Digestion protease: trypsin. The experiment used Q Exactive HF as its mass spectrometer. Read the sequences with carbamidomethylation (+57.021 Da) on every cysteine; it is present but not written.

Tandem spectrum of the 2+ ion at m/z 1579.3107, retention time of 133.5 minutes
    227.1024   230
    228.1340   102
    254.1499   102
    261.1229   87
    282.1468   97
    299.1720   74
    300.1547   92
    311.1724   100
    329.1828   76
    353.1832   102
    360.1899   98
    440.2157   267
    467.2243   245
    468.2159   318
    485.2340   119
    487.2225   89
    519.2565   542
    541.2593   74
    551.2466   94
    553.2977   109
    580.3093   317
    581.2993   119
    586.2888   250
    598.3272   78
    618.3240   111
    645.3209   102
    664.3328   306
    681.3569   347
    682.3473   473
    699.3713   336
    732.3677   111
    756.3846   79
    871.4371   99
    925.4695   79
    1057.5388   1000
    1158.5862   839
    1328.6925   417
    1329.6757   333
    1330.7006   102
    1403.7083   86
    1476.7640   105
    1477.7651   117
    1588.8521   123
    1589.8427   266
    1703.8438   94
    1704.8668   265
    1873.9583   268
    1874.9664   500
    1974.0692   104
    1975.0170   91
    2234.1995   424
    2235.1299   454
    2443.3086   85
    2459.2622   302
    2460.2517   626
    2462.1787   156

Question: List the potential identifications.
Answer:
- EGLANLTPEPYVGLDLFGITPVENVGWEK	confident, 99%

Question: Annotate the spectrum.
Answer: internal PE at 227.10 | internal NL at 228.13 | internal PY at 261.12 | b3-H2O at 282.15 | internal LAN at 299.17 | b3 at 300.15 | internal NLT-H2O at 311.17 | internal NLT at 329.18 | b4-H2O at 353.18 | internal PVEN at 440.22 | b5-H2O at 467.22 | b5-NH3 at 468.22 | b5 at 485.23 | internal PEPY at 487.22 | y4 at 519.26 | b6-H2O at 580.31 | b6-NH3 at 581.30 | internal PEPYV at 586.29 | b6 at 598.33 | y5 at 618.32 | b7-H2O at 681.36 | b7-NH3 at 682.35 | b7 at 699.37 | y6 at 732.37 | b9 at 925.47 | y9 at 1057.54 | y10 at 1158.59 | y12 at 1328.69 | y27-NH3(2+) at 1477.77 | y14 at 1588.85 | y15 at 1703.84 | y17 at 1873.96 | y17 iso1 at 1874.97 | y22 at 2459.26 | y22 iso1 at 2460.25

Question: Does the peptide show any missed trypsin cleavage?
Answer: Zero.

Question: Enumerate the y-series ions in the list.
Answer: y4, y5, y6, y9, y10, y12, y14, y15, y17 and y22.